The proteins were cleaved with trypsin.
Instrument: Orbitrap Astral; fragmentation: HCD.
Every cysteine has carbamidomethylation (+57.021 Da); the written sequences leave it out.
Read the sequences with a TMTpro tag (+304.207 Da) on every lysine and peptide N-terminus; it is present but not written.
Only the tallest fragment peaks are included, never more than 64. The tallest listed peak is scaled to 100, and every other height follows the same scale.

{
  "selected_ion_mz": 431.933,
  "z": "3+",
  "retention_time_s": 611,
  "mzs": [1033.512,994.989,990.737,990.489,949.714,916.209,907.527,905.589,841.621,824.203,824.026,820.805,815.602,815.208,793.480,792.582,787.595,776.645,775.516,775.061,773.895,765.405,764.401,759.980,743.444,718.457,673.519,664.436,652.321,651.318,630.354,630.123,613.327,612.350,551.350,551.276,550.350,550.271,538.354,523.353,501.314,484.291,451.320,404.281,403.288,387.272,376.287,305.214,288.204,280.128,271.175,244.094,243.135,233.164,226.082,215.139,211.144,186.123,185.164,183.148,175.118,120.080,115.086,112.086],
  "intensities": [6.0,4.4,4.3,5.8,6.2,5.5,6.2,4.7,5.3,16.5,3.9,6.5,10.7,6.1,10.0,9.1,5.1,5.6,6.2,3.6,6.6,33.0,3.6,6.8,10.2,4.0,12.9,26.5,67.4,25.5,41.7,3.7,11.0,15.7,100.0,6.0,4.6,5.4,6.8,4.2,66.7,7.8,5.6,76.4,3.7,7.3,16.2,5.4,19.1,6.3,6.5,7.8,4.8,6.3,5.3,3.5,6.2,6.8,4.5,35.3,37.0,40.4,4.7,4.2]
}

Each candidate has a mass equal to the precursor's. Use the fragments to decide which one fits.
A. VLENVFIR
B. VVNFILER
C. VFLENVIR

(C)
b and y ions matched: 3 for A, 2 for B and 11 for C.

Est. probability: 99%
Peaks accounted for: imm. R-NH3 = 112.09 | imm. F = 120.08 | y1 = 175.12 | int LE-CO = 215.14 | int EN-H2O = 226.08 | int LE = 243.14 | int EN = 244.09 | y2-NH3 = 271.18 | y2 = 288.20 | whole tag = 305.21 | a1 = 376.29 | y3 = 387.27 | b1 = 404.28 | y4-NH3 = 484.29 | y4 = 501.31 | a2 = 523.35 | b2 = 551.35 | y5-H2O = 612.35 | y5-NH3 = 613.33 | y5 = 630.35 | b3 = 664.44 | y6 = 743.44 | b4 = 793.48 | b5 = 907.53